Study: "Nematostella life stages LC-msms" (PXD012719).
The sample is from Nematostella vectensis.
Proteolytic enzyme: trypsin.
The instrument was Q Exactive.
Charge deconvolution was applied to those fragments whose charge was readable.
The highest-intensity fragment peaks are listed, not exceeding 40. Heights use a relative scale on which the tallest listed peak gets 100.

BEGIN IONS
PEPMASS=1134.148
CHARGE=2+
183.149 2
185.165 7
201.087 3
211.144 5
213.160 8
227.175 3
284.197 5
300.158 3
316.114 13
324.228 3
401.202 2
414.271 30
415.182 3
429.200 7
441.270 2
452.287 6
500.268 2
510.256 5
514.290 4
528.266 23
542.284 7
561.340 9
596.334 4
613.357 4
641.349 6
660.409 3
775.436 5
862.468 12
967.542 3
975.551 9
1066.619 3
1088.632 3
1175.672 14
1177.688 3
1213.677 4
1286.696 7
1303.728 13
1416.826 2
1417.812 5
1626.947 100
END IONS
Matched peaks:
y4	414.27
y5	561.34
y6	660.41
y7	775.44
y8	862.47
y9	975.55
y10	1088.63
y11	1175.67
y12	1303.73
y15	1626.95
b2	213.16
b3	284.20
b5	528.27
b6	641.35
y12-NH3	1286.70
b5-H2O	510.26
a2	185.17
a5	500.27
a6	613.36
internal IP-CO	183.15
internal AE	201.09
internal IP	211.14
internal LL	227.18
internal VAE	300.16
internal AED	316.11
internal IPL	324.23
internal VAED	415.18
internal AEDI	429.20
internal PLLQ	452.29
Putative peptide: LVAEDIPLLQSLLSDVFPGIK [0.99]
Elemental formula: C106H175N23O31; Explained intensity: 89%; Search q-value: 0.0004; Observed mass: 2266.281 Da; Order taken from the database: L1-V2, E4-D5, P7-L9, P18-K21